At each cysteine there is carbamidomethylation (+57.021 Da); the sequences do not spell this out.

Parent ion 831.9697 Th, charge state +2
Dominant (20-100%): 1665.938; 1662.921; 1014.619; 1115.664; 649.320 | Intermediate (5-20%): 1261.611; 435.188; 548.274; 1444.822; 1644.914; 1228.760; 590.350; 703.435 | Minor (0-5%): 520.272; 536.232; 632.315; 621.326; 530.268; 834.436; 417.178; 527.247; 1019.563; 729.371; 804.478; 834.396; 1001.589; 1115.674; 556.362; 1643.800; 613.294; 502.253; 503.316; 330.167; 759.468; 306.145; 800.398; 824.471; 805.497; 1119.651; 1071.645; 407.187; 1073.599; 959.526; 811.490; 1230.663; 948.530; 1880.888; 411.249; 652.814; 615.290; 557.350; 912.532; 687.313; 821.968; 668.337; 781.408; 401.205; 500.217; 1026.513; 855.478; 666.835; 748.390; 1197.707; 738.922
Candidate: FASEITPITISVK[Lactyl]GK (prob. 0.75) or FASEITPITISVKGK[Lactyl] (prob. 0.15)
The doubt is over which residue is modified.
Protein: Acetyl-CoA acetyltransferase, mitochondrial (Acat1, Q8QZT1)
Taxon: Mus musculus
Matched peaks, assuming the first: 306.145 [b3+], 330.167 [int(SEI)], 401.205 [int(ASEI)], 417.178 [b4-H2O+], 435.188 [b4+], 503.316 [y4+], 520.272 [a5+], 530.268 [b5-H2O+], 548.274 [b5+], 590.350 [y5+], 621.326 [a6+], 649.320 [b6+], 703.435 [y6+], 804.478 [y7+], 1014.619 [y9+], 1073.599 [b10+], 1115.664 [y10+], 1228.760 [y11+], 1444.822 [y13+], 1662.921 [precursor+]

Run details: Taxon: Mus musculus. Experimental condition: material: kidney. Digestion enzyme: trypsin. The instrument in this experiment was timsTOF Pro. Peaks come from MaxQuant's processed lists, in which most multiply charged fragments are given as 1+.